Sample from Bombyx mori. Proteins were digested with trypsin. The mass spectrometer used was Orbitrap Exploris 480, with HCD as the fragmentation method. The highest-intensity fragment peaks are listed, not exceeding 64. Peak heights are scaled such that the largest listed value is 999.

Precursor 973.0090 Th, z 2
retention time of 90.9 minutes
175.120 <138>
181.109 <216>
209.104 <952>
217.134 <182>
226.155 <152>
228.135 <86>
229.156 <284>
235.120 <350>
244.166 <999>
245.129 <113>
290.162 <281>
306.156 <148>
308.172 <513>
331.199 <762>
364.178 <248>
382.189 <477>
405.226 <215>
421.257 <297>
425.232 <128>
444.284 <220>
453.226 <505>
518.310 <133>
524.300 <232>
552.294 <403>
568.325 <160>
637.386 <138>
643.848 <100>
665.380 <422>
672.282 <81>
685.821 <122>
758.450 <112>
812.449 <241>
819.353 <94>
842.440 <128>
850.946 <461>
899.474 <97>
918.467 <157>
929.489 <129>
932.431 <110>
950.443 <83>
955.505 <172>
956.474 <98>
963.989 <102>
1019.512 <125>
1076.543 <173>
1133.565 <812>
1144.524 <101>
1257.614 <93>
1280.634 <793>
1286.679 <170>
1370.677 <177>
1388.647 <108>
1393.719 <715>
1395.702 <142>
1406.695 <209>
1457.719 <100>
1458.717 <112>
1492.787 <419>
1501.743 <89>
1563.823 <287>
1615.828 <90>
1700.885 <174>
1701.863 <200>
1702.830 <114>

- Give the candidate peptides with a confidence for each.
  FPHAVLFGGTC[Carbamidomethyl]GGSIISPK
Confidence in the match: very strong

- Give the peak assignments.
  181.109 internal-HA-CO
209.104 internal-HA
217.134 a2
226.155 y2-H2O
235.120 internal-PH
244.166 y2
245.129 b2
306.156 internal-PHA
308.172 internal-HAV
331.199 y3
364.178 b3-H2O
382.189 b3
405.226 internal-PHAV
421.257 internal-HAVL
425.232 a4
444.284 y4
453.226 b4
518.310 internal-PHAVL
524.300 a5
552.294 b5
637.386 a6
665.380 b6
685.821 b14-H2O^2
758.450 y8
812.449 b7
842.440 y17-NH3^2
850.946 y17^2
899.474 y18^2
918.467 y9
1076.543 y11
1133.565 y12
1280.634 y13
1388.647 b14
1393.719 y14
1492.787 y15
1501.743 b15
1563.823 y16
1700.885 y17